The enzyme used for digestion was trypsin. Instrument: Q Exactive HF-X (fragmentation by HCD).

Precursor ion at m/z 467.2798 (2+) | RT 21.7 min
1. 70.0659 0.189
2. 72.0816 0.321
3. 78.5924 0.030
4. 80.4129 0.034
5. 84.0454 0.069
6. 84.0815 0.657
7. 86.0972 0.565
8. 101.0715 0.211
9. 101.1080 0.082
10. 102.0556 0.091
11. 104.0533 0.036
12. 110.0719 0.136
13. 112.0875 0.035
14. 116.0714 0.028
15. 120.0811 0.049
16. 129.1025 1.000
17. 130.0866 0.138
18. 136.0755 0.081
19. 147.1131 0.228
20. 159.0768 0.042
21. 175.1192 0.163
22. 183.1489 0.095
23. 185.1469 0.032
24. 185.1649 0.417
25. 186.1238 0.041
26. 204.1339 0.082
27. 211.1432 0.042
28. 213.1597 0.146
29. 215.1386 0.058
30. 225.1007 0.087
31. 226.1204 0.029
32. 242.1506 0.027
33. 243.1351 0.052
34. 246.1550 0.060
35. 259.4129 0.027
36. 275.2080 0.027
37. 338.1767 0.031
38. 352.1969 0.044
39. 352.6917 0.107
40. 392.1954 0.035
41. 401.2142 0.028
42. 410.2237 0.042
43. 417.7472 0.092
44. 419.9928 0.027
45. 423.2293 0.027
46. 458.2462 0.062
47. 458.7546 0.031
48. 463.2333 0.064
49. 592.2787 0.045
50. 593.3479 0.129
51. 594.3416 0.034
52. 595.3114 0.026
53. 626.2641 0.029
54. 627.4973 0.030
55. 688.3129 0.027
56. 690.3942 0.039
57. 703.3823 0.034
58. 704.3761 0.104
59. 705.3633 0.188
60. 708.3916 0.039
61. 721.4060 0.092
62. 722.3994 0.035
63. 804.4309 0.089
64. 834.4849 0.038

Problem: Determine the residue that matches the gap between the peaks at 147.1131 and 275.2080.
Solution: A difference of 128.0949 is observed; it matches lysine (K), residue mass 128.0950.

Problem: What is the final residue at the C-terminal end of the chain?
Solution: Lysine, written K.

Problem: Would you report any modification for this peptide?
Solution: The answer is no.

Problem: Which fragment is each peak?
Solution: y1 (147.1131); y2 (275.2080); y5 (593.3479); y6 (721.4060); y7 (834.4849); y7²⁺ (417.7472); b2 (213.1597); y1-H2O (129.1025); y1-NH3 (130.0866); y6-NH3 (704.3761); y6-NH3²⁺ (352.6917); a2 (185.1649); immonium V (72.0816); immonium Q-NH3 (84.0454); immonium K-NH3 (84.0815); immonium L/I (86.0972); immonium Q (101.0715); immonium K (101.1080); immonium F (120.0811)

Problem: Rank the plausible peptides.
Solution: VLQGFNKK
P(correct): 0.99
Probable co-eluting peptide: KVLEAGMGK (2+), giving y2 (204.1339); y4 (392.1954); y5 (463.2333); y6 (592.2787); y7 (705.3633); y8 (804.4309)